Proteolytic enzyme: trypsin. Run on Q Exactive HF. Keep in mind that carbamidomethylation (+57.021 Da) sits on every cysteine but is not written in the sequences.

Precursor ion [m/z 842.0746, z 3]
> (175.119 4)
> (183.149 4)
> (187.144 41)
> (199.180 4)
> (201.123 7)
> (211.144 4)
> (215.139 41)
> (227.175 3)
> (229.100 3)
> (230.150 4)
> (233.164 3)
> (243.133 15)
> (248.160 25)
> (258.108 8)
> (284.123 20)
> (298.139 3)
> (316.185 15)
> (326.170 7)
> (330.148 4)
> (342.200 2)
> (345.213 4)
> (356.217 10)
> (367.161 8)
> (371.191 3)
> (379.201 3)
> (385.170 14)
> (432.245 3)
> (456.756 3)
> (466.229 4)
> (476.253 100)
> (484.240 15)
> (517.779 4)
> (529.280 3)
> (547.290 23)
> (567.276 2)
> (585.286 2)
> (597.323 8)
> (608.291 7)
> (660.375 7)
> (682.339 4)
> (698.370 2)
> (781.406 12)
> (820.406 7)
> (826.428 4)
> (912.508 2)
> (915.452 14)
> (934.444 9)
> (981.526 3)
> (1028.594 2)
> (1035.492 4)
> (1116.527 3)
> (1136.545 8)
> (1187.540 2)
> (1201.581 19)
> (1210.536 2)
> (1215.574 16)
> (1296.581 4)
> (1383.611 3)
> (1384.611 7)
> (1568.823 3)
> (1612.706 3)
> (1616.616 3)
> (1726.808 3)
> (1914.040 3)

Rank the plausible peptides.
1) TLTPADTVISAASCTTNCLAPMTK	0.99

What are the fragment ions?
187.144 a2+; 201.123 int(TV); 215.139 b2+; 229.100 int(PM); 230.150 y2-H2O+; 248.160 y2+; 284.123 int(PAD); 316.185 b3+; 330.148 int(PMT); 379.201 y3+; 385.170 int(TPAD); 476.253 y4+; 484.240 int(PADTV); 529.280 y5-H2O+; 547.290 y5+; 597.323 int(PADTVI); 660.375 y6+; 682.339 b7-H2O+; 781.406 b8-H2O+; 820.406 y7+; 912.508 b9+; 934.444 y8+; 981.526 b10-H2O+; 1035.492 y9+; 1136.545 y10+; 1296.581 y11+; 1383.611 y12+; 1612.706 y15+

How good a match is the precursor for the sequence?
Since the calculated m/z is 842.0746, the error works out to 0.0 ppm.

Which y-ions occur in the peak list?
y2, y3, y4, y5, y6, y7, y8, y9, y10, y11, y12 and y15.

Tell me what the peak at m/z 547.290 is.
m/z 547.290 represents y5+, namely the last 5 residues (APMTK), charge 1+.

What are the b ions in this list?
b2, b3 and b9.